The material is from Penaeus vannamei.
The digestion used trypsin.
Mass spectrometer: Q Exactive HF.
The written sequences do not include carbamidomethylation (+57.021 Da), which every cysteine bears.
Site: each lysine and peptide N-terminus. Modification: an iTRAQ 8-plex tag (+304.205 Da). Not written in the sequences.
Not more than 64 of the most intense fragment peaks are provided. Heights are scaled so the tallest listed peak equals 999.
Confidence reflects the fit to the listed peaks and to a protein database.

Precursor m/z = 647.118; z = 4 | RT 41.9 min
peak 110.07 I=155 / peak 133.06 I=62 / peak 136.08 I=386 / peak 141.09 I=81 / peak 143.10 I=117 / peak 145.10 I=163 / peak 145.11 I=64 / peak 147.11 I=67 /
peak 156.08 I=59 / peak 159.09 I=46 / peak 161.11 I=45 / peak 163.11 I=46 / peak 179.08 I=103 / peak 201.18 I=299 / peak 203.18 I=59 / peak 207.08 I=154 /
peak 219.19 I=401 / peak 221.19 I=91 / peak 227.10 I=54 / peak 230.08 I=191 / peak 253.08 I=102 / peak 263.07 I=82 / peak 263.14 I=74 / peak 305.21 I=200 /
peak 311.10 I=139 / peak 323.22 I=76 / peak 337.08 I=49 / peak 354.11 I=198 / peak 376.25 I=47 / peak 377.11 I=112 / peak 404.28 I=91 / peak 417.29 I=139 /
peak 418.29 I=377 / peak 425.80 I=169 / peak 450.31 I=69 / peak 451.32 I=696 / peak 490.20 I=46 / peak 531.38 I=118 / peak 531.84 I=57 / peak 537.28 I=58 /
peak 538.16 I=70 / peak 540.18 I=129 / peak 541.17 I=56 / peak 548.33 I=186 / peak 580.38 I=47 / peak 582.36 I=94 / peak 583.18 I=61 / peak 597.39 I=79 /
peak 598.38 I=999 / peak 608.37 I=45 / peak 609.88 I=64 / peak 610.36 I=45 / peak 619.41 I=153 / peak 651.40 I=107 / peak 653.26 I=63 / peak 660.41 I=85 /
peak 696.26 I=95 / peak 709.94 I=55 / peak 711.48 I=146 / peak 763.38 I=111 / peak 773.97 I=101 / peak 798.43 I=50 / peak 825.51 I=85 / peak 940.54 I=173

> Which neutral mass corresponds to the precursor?
2584.443 Da, which is the difference m/z − 1.00728 multiplied by 4.

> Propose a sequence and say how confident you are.
LKPDGVTVQYLPEHGPLN
ID confidence: 99%

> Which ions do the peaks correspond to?
- 110.07: immonium H
- 133.06: y1
- 136.08: immonium Y
- 305.21: cleaved tag
- 417.29: b2-NH3^2
- 418.29: b1
- 425.80: b2^2
- 531.84: b4^2
- 537.28: y5
- 609.88: b6^2
- 651.40: b7-H2O^2
- 660.41: b7^2
- 709.94: b8^2
- 763.38: y7
- 773.97: b9^2

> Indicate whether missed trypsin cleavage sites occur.
It has none.